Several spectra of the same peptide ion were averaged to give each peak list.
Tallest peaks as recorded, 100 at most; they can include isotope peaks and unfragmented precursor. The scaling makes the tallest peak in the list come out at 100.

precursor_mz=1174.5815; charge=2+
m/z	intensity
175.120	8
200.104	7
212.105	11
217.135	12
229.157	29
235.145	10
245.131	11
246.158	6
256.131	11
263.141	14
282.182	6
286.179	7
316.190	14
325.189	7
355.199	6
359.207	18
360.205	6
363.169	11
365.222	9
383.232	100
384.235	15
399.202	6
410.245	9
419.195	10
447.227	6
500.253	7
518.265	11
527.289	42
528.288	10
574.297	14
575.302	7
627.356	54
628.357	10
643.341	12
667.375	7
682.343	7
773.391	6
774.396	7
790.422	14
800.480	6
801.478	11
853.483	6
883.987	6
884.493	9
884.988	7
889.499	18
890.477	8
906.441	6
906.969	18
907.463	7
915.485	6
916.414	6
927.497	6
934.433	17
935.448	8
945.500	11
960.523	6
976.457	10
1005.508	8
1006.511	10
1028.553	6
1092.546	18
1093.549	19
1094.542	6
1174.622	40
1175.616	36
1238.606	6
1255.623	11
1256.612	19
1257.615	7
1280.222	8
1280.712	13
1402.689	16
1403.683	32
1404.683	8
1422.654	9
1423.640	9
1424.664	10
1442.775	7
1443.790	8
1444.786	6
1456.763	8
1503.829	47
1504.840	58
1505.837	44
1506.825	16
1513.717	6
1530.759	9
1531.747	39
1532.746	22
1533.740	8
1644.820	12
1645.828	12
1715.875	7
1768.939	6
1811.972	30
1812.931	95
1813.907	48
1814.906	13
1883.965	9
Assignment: VYTTAPALQFYSGN(+0.98)FLGGTPSR (prob. 0.99)
PTMs: deamidation on N14
Formula: C108H158N26O33
Protein match: Aldose 1-epimerase (galM, P0A9C3)
Protein positions: 274-295
Protein's organism: Escherichia coli
Residues whose order the peaks leave open: V1-Y2, G13-L16, G17-T19, P20-S21
Fragment matches:
175.12,y1
359.21,y3
574.30,y6
1006.51,y10
1093.55,y11
1256.61,y12
1403.68,y13
1531.75,y14
1644.82,y15
1715.88,y16
1812.93,y17
906.97,y17^2
1883.97,y18
263.14,b2
945.50,b9
1255.62,b11
500.25,y5-NH3
1513.72,y14-H2O
245.13,b2-H2O
447.23,b4-H2O
518.27,b5-H2O
927.50,b9-H2O
1238.61,b11-NH3
1813.91,b17-H2O
235.15,a2
256.13,int GTP
282.18,int PAL
410.25,int PALQ
360.21,y3 M+1
575.30,y6 M+1
907.46,y17^2 M+1
1094.54,y11 M+1
1257.62,y12 M+1
1404.68,y13 M+1
1532.75,y14 M+1
1533.74,y14 M+2
1645.83,y15 M+1
1814.91,b17-H2O M+1

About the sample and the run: Source organism: Escherichia coli. Fragmented by HCD.